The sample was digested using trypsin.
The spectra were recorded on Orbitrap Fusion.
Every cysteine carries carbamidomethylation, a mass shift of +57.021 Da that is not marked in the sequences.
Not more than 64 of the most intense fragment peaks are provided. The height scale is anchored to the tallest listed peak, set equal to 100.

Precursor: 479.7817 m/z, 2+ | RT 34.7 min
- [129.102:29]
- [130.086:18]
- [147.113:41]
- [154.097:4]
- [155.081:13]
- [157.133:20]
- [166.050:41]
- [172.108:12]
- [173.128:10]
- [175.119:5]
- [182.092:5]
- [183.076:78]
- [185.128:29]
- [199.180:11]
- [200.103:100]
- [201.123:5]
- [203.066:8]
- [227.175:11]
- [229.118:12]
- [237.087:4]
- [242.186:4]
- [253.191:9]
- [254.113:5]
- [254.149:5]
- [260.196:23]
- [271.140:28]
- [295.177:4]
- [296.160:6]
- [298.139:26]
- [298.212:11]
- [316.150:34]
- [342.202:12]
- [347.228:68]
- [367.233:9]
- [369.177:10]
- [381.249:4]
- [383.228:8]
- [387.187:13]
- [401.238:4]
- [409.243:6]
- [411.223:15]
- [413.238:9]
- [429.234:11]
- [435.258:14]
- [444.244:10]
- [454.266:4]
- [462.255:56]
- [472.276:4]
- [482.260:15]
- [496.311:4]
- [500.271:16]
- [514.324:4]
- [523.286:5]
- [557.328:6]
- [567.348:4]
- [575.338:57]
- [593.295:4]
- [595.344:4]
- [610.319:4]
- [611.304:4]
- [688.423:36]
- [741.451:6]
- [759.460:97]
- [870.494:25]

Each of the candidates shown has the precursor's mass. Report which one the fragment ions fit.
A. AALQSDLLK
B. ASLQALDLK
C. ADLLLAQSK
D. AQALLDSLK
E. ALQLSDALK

AQALLDSLK, choice D.

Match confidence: 99%
Peak identities:
200.103 b2
759.460 y7
183.076 b2-NH3
347.228 y3
575.338 y5
462.255 y4
147.113 y1
688.423 y6
316.150 internal-LDS
185.128 internal-AL
129.102 y1-H2O
271.140 b3
298.139 internal-LDS-H2O
870.494 y8-NH3
260.196 y2
157.133 internal-AL-CO
130.086 y1-NH3
435.258 y8-H2O^2
342.202 internal-LLD
229.118 internal-LD
172.108 a2
298.212 internal-ALL
199.180 internal-LL-CO
429.234 internal-LLDS
227.175 internal-LL
173.128 internal-SL-CO
444.244 y4-H2O
413.238 internal-ALLD
203.066 internal-DS
741.451 y7-H2O
557.328 y5-H2O
254.113 b3-NH3
201.123 internal-SL
182.092 b2-H2O
242.186 y2-H2O